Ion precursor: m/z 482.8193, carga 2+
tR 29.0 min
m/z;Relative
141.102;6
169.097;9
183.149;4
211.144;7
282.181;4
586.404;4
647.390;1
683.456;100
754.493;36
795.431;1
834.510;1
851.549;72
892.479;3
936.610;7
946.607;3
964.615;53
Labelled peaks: 141.102 is PA-28 internal; 169.097 is PA internal; 183.149 is a2; 211.144 is b2; 282.181 is b3; 586.404 is y5; 683.456 is y6; 754.493 is y7; 851.549 is y8
Best candidate: IPAPGKRIL
Assignment confidence: 99%
Elemental formula: C45H81N13O10
Monoisotopic mass: 963.6229 Da
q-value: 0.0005
From protein: DNA/RNA-binding protein KIN17 (KIN, O60870)
Protein positions: 336-344
Protein's organism: Homo sapiens
Residues the ladder does not order: G5-L9

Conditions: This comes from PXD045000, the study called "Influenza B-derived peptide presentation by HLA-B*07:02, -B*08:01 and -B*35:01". The specimen is from Homo sapiens. The sample: strain: C1R.B*07:02; material: B-lymphoblastoid cells; genotype: transfected with HLA-B*07:02; treatment: uninfected; extract: HLA class I peptides immunopurified with W6/32 antibody; fraction: pool 5. Was there a digestion step? No, the peptides were measured without protease treatment. Tandem mass spectra were obtained on Q Exactive.